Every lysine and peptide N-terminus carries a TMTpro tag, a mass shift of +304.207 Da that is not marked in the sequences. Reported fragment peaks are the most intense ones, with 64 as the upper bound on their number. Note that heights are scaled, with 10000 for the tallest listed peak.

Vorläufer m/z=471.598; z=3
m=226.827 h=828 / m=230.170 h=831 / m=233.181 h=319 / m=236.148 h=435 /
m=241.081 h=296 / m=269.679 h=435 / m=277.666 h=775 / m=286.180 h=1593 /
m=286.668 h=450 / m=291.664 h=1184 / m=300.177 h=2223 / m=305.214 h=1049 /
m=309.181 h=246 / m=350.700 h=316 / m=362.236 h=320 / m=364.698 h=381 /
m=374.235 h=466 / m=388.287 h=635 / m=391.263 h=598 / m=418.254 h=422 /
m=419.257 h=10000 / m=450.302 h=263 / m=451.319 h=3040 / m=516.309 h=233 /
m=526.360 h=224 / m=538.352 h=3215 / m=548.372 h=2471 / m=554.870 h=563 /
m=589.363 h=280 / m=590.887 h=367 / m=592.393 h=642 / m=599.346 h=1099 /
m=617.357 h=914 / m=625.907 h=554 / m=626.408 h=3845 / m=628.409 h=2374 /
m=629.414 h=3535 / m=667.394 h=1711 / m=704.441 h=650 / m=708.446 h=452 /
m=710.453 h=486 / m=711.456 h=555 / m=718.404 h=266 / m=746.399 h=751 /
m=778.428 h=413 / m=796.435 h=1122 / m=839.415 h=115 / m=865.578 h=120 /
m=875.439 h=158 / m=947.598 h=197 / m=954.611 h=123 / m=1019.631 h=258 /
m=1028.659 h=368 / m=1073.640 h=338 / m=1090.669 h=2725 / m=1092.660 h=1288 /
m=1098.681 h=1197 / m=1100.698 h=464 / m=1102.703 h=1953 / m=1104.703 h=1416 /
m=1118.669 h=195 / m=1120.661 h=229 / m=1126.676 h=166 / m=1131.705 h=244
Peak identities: 451.32 -> y1, 538.35 -> y2, 269.68 -> y2^2, 667.39 -> y3, 796.44 -> y4, 419.26 -> b1, 516.31 -> b2, 617.36 -> b3, 746.40 -> b4, 875.44 -> b5, 778.43 -> y4-18, 599.35 -> b3-18, 391.26 -> a1, 589.36 -> a3, 718.40 -> a4, 305.21 -> cleaved tag
Proposed sequence: NPTEESK
Assignment confidence: fairly high
Formula: C48[13C]14H103N11[15N]4O21
Calculated mass: 1411.7804 Da
Share of listed intensity explained: 39%
Cleavages seen: 6 of 6
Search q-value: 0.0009
Residues the ladder does not order: none

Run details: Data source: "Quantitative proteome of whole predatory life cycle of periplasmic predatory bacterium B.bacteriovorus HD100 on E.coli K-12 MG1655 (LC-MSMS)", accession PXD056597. The sample was sourced from Bdellovibrio bacteriovorus HD100. The sample: strain: HD100 and K-12 MG1655; material: cell pellet; genotype: wild type; medium: Ca/HEPES buffer. Peptides were produced with trypsin as the protease. Data acquired on Orbitrap Fusion Lumos.